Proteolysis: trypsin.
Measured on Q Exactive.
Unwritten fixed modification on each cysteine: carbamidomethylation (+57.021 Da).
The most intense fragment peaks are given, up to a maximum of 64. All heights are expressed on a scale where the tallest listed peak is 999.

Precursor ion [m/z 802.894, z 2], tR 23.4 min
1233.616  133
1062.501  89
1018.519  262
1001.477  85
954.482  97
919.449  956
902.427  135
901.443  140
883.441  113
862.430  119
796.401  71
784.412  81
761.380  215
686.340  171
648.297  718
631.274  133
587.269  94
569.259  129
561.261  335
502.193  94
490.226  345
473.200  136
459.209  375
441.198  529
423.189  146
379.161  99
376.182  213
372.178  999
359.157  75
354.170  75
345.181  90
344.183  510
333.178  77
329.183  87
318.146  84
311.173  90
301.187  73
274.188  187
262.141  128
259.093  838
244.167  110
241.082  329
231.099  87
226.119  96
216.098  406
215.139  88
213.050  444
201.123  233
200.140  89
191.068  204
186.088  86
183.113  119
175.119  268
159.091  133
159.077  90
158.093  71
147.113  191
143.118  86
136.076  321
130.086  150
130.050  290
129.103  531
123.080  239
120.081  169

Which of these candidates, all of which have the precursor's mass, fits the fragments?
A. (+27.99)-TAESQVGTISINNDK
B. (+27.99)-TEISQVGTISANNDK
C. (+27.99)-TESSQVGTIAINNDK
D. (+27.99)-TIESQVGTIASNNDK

(+27.99)-TEISQVGTISANNDK, candidate B. The number of matched b and y ions is 5 for A, 17 for B, 6 for C and 15 for D.

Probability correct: 0.90
Explained peaks: {"147.113": "y(1)", "262.141": "y(2)", "376.182": "y(3)", "490.226": "y(4)", "561.261": "y(5)", "648.297": "y(6)", "761.380": "y(7)", "862.430": "y(8)", "919.449": "y(9)", "1018.519": "y(10)", "1233.616": "y(12)", "130.050": "b(1)", "259.093": "b(2)", "372.178": "b(3)", "459.209": "b(4)", "587.269": "b(5)", "686.340": "b(6)", "129.103": "y(1)-18", "130.086": "y(1)-17", "359.157": "y(3)-17", "473.200": "y(4)-17", "631.274": "y(6)-17", "901.443": "y(9)-18", "902.427": "y(9)-17", "241.082": "b(2)-18", "354.170": "b(3)-18", "441.198": "b(4)-18", "569.259": "b(5)-18", "231.099": "a(2)", "344.183": "a(3)", "158.093": "internal AN-28", "159.077": "internal GT", "183.113": "internal IS-18", "186.088": "internal AN", "201.123": "internal IS", "215.139": "internal TI", "216.098": "internal SQ", "311.173": "internal ISQ-18", "329.183": "internal ISQ"}